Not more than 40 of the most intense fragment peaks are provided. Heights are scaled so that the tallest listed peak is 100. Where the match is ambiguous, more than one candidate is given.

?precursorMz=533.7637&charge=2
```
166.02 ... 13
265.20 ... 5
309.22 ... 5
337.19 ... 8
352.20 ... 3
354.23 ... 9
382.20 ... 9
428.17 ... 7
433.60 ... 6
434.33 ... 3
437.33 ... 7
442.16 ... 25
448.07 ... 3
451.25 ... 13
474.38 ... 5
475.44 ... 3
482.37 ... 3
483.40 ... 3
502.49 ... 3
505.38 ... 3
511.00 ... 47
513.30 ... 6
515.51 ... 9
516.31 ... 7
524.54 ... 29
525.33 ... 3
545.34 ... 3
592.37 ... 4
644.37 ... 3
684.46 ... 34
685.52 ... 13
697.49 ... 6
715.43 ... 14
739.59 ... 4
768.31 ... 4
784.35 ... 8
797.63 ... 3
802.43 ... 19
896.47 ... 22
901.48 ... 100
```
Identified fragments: {"y1": 166.02, "y2": 265.20, "y3": 352.20, "y6": 768.31, "y7": 896.47, "b6": 715.43, "b7": 802.43, "b8": 901.48, "b8(2+)": 451.25, "b6-H2O": 697.49, "b7-H2O": 784.35}
Match: AVKDDWSVF (confidence 0.99)
Modified residues: none | Theoretical neutral mass: 1065.5131 Da | Precursor error: -0.2 ppm | Bond coverage: 5 of 8 | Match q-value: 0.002 | Protein: Thioredoxin-like protein YtpP (ytpP, O34357) | Residues: 13-21 | Termini: one end was not made by the enzyme | Residues the ladder does not order: A1-V2, D4-W6

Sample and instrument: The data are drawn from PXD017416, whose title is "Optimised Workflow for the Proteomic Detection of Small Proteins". Sample origin: Bacillus subtilis subsp. subtilis str. 168. The sample: strain: 168 trp+; material: cells; extract: trypsin digest; method: LTQ Orbitrap Elite, CID. Digestion: trypsin. Fragmentation type: CID. The fragment scans are low resolution (about ±0.5 m/z).